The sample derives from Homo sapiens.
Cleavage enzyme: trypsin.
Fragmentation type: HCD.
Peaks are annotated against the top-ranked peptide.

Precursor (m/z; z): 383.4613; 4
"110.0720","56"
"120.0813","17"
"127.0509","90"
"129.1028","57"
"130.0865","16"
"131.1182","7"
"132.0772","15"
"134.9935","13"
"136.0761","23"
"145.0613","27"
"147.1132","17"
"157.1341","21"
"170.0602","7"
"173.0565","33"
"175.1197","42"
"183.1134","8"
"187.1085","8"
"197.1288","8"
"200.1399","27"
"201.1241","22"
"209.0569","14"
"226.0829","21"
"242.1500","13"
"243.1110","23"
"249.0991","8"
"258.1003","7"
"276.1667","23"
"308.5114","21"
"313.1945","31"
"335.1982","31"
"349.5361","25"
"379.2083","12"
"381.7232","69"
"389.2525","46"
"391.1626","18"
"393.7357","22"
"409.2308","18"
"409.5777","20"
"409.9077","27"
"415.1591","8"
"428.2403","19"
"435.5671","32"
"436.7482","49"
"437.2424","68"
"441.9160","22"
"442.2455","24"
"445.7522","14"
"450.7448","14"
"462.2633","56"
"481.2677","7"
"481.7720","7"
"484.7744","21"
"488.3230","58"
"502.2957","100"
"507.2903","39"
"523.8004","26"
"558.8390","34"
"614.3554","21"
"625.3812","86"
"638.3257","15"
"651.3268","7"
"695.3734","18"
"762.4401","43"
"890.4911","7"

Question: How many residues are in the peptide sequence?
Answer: Its length is 13 residues.

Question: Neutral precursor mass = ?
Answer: The value is 1529.816 Da, the product of (m/z − 1.00728) and 4.

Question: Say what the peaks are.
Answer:
110.0720 imm H
145.0613 a2
173.0565 b2
175.1197 y1
242.1500 internal QI
243.1110 internal NQ
276.1667 y2
313.1945 y5 2+
335.1982 y8 3+
379.2083 precursor-NH3 4+
381.7232 y6 2+
389.2525 y3
415.1591 b4
436.7482 y7-H2O 2+
437.2424 y7-NH3 2+
445.7522 y7 2+
488.3230 y4
502.2957 y8 2+
558.8390 y9 2+
614.3554 y10-NH3 2+
625.3812 y5
762.4401 y6
890.4911 y7

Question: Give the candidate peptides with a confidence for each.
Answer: GDNQILQHHVLTR
Confidence: 99%
Next best: nothing close

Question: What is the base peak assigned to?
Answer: The ion y8 2+ accounts for m/z 502.2957: the last 8 residues (LQHHVLTR), charge 2+.

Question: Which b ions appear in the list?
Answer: b2 and b4.